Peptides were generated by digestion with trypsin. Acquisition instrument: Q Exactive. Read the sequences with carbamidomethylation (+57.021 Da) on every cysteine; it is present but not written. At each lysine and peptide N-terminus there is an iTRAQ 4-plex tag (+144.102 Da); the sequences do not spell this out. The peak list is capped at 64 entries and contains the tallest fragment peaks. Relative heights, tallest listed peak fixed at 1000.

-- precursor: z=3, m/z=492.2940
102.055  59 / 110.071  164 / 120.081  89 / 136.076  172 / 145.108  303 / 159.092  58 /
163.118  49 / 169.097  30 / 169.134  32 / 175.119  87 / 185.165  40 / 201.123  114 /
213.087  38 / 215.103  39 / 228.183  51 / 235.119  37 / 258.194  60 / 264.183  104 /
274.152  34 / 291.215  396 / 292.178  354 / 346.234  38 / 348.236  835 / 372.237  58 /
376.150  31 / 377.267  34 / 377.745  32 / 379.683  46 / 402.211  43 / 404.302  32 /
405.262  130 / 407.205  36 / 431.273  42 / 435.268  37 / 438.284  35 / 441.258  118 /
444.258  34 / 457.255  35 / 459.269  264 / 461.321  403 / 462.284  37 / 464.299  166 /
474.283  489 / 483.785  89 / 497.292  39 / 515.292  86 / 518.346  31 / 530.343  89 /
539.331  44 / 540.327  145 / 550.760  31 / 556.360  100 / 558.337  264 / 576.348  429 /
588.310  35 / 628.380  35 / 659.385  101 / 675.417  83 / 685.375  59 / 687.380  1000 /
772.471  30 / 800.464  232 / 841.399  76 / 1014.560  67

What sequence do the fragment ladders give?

Precursor (3+) at m/z 492.2940: neutral mass 1473.860 Da.

y ladder as read from the C-terminus, with water plus a proton (19.018) as the base:
y1 291.215: +272.197 = K(+144.10)
y2 348.236: +57.021 = G
y3 461.321: +113.085 = L/I
y4 576.348: +115.027 = D
y5 675.417: +99.069 = V
Whole peptide (MH+) minus the last y ion: 799.45 = a gap of unknown composition

b fragments, read from the N-terminus, starting with one proton (1.007):
b1 258.194: +257.187 = L/I with the terminal +144.10
b 372.237: +114.043 = possibly N, or G + G
b 459.269: +87.032 = S
b 558.337: +99.068 = V
b 687.380: +129.043 = E
b 800.464: +113.084 = L/I
b 1014.560: +214.096 = a gap that could be D + V
MH+ minus water minus the last b ion: 442.30 = a gap of unknown composition

Partial sequence: L(114.043 Da)SVELVDLGK. L = Leu or Ile.

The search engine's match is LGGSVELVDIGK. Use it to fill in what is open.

114.043 = GG (calculated 114.043)
The peptide's calculated mass is 1473.865 Da.

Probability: 99%
Peak identities: 102.055 [immonium E] | 145.108 [whole tag] | 215.103 [VD internal] | 258.194 [b1] | 291.215 [y1] | 348.236 [y2] | 372.237 [b3] | 431.273 [a4] | 441.258 [b4-H2O] | 459.269 [b4] | 461.321 [y3] | 530.343 [a5] | 540.327 [b5-H2O] | 558.337 [b5] | 576.348 [y4] | 659.385 [a6] | 675.417 [y5] | 687.380 [b6] | 772.471 [a7] | 800.464 [b7] | 1014.560 [b9]